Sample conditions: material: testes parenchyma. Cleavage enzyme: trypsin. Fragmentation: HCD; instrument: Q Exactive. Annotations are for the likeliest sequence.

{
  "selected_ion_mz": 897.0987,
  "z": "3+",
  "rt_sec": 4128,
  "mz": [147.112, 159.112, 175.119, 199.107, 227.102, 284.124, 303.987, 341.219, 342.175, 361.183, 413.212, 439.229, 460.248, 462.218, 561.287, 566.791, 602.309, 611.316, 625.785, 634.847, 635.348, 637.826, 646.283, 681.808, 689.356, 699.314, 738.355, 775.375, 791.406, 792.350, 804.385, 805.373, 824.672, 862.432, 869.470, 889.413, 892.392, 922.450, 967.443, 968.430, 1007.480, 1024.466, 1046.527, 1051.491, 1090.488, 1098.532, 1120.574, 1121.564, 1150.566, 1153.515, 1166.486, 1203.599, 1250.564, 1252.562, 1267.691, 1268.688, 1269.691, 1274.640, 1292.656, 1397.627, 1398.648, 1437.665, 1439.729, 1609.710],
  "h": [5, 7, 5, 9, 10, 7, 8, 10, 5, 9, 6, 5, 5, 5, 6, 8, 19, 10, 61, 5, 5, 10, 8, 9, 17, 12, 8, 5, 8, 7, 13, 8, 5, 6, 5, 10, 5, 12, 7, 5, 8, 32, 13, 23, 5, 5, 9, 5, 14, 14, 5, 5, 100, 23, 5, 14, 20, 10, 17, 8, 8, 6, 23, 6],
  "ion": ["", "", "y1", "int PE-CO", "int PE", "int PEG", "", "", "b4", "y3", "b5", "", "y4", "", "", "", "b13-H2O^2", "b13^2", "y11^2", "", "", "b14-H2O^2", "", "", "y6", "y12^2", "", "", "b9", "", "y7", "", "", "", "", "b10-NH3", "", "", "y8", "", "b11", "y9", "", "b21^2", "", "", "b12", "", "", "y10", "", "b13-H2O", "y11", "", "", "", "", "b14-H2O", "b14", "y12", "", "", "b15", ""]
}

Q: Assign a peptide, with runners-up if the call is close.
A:
1) AAAQAAGIHDTITAFPEGYDTQVGER, almost certain, 99%

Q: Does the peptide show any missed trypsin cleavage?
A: There are none.

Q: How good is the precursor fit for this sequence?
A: The calculated m/z is 897.0999, so the error is -1.4 ppm.

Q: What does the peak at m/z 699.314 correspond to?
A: The ion observed at m/z 699.314 is y12^2. It represents the last 12 residues (FPEGYDTQVGER), charge 2+.